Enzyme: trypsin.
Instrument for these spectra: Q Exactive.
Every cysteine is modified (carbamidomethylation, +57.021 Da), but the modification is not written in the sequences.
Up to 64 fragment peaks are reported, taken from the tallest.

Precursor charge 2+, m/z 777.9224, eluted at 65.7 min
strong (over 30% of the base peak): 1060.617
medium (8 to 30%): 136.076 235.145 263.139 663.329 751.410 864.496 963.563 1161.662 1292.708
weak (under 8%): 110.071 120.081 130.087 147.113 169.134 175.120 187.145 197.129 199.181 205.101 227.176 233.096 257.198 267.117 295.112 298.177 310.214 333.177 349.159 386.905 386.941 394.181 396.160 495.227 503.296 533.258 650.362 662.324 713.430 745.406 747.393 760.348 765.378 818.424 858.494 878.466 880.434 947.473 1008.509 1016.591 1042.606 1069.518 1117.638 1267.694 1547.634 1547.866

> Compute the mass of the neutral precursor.
The m/z less the proton mass (1.00728), all multiplied by 2, is 1553.830 Da.

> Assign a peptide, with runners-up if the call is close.
1) VYMTPVITFGTGLR (0.99)

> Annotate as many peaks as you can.
imm(F) at 120.08 | imm(Y) at 136.08 | internal PV-CO at 169.13 | y1 at 175.12 | internal PV at 197.13 | internal MT-CO at 205.10 | internal MT at 233.10 | a2 at 235.15 | b2 at 263.14 | internal YM-CO at 267.12 | internal YM at 295.11 | internal TPV at 298.18 | internal PVI at 310.21 | b3 at 394.18 | internal YMT at 396.16 | b4 at 495.23 | y5 at 503.30 | y6 at 650.36 | y7 at 751.41 | y8 at 864.50 | y9 at 963.56 | y10-H2O at 1042.61 | y10 at 1060.62 | y11 at 1161.66 | y12 at 1292.71

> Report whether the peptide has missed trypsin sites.
The peptide contains none.